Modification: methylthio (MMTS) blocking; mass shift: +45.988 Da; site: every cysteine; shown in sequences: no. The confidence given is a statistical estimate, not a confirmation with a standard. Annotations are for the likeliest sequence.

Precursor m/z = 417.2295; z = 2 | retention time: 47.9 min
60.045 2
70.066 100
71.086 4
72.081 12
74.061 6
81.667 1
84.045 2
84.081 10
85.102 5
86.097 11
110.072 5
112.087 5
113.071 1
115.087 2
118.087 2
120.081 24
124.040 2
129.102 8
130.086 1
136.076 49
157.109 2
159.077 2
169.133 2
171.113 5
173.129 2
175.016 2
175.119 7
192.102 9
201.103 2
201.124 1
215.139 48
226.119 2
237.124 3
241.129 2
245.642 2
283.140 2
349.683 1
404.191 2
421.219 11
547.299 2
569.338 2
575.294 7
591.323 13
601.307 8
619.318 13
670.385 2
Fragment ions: 70.066 immonium P, 72.081 immonium V, 74.061 immonium T, 112.087 immonium R-NH3, 118.087 y1+, 136.076 immonium Y, 215.139 y2+, 237.124 a2+, 349.683 b6-H2O++, 404.191 b3-NH3+, 421.219 b3+, 569.338 y5+, 591.323 a5+, 601.307 b5-H2O+, 619.318 b5+, 670.385 y6+
Candidate: YTRPTPV (95%)
Mods: none
Bond coverage: 5 of 6
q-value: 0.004
Measured neutral mass: 832.444 Da
Order not shown by the fragments: P4-T5

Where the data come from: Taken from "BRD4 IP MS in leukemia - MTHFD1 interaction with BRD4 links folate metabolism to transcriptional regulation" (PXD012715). Biological source: Homo sapiens. Experimental condition: material: nuclear extract of leukemia cells; treatment: anti-BRD4 pull-down; extract: BRD4 immunopurification, on-bead digest. Digestion protease: trypsin. Instrument: Q Exactive (fragmentation by HCD).